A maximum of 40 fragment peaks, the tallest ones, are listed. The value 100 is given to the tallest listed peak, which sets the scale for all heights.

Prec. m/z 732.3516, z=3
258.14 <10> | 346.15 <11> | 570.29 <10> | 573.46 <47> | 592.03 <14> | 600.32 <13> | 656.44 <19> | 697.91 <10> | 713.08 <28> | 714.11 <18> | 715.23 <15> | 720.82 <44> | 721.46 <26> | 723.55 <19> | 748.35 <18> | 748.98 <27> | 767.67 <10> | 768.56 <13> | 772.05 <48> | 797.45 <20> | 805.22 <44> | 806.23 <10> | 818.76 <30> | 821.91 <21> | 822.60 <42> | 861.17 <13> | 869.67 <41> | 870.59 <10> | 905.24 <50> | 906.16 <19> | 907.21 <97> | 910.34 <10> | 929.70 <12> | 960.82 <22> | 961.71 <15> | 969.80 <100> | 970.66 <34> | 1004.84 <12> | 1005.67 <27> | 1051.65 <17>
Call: WAEAELAIEHENGTANLGGGR
ID confidence: firm, 99%
Mods: none | Formula: C93H143N29O33 | Calculated monoisotopic mass: 2194.0403 Da | Precursor error: -3.3 ppm | Species: Chlamydomonas reinhardtii
Fragment annotation: 258.14 = b2+, 346.15 = y4+, 573.46 = y6+, 592.03 = y12++, 656.44 = y13++, 713.08 = y14++, 748.35 = y15++, 805.22 = y16++, 869.67 = y17++, 905.24 = y18++, 969.80 = y19++, 1004.84 = y20++

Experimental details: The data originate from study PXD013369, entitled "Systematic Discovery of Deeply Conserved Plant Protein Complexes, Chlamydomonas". The biological source of the sample is Chlamydomonas reinhardtii. Sample conditions: run type: fraction series; strain: UTEX 2337 (cell wall-less); material: whole cells; extract: nuclear extract (CelLytic PN kit); method: size exclusion fractionation (BioSep-SEC-s4000), Orbitrap Fusion; fraction: 34. Protein cleavage by trypsin. Fragments were measured at unit resolution, so match them within 0.5 m/z.